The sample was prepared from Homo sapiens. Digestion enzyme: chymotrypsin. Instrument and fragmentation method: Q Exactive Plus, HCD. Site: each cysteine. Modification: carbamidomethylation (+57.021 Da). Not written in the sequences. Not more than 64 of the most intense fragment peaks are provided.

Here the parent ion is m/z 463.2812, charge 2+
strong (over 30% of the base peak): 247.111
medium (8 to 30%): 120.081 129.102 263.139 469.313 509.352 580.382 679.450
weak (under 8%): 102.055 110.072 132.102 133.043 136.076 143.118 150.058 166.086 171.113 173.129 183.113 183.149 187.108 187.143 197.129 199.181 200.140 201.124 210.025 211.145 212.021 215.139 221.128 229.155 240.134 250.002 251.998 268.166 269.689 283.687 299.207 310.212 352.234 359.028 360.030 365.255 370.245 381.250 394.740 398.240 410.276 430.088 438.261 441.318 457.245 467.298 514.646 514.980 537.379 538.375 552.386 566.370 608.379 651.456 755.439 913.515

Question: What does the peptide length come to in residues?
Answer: 9 residues long.

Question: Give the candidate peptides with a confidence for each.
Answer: VAKAVPLPM, near certain, 99%

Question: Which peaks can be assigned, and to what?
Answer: 150.058 y1+, 247.111 y2+, 457.245 y4+, 171.113 b2+, 299.207 b3+, 370.245 b4+, 469.313 b5+, 566.370 b6+, 283.687 b6++, 679.450 b7+, 352.234 b4-H2O+, 143.118 a2+, 441.318 a5+, 538.375 a6+, 651.456 a7+, 183.149 PL-CO internal, 197.129 VP internal, 200.140 AK internal, 211.145 PL internal, 268.166 AVP internal, 310.212 VPL internal, 381.250 AVPL internal

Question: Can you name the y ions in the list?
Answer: y1, y2 and y4.

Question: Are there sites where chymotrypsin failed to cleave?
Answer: Zero missed sites.